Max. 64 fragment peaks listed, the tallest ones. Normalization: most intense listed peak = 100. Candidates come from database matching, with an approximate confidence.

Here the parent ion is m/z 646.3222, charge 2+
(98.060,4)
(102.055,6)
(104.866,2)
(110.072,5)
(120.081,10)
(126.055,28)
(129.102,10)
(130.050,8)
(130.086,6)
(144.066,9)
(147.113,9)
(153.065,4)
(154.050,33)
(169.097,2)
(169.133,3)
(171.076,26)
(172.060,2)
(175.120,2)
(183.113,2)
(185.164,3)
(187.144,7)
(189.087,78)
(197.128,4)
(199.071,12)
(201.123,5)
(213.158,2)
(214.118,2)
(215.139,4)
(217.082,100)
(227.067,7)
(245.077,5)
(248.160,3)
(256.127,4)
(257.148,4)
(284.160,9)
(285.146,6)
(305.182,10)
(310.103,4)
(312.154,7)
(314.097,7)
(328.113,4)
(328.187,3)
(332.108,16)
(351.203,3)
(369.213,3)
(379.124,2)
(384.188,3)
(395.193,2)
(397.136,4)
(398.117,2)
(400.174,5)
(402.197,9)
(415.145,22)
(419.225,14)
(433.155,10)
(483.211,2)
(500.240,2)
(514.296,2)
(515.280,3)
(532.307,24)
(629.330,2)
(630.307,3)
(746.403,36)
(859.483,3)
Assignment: SEDTIVDINGTK
Match confidence: 99%
Modifications: none
Formula: C53H90N14O23
Precursor error: -0.4 ppm
Intensity explained: 67%
From protein: 3-phosphoshikimate 1-carboxyvinyltransferase AroA (aroA, A0A0B6ABP6)
Residues: 101-112
Residues the ladder does not order: S1-E2, V6-D7
Explained peaks: 147.113 [y(1)], 248.160 [y(2)], 305.182 [y(3)], 419.225 [y(4)], 532.307 [y(5)], 746.403 [y(7)], 859.483 [y(8)], 217.082 [b(2)], 332.108 [b(3)], 433.155 [b(4)], 129.102 [y(1)-H2O], 130.086 [y(1)-NH3], 402.197 [y(4)-NH3], 514.296 [y(5)-H2O], 515.280 [y(5)-NH3], 629.330 [y(6)-H2O], 630.307 [y(6)-NH3], 199.071 [b(2)-H2O], 314.097 [b(3)-H2O], 415.145 [b(4)-H2O], 189.087 [a(2)], 185.164 [int IV-CO], 187.144 [int TI-CO], 197.128 [int TI-H2O], 213.158 [int IV], 215.139 [int TI], 227.067 [int ED-H2O], 245.077 [int ED], 328.187 [int IVD], 102.055 [immonium E]

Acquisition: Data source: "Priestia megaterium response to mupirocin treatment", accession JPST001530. Taxon: Priestia megaterium NBRC 15308 = ATCC 14581. Recorded for this sample: strain: NBRC 15308 (ATCC 14581). The sample was digested using trypsin. Spectra from Q Exactive.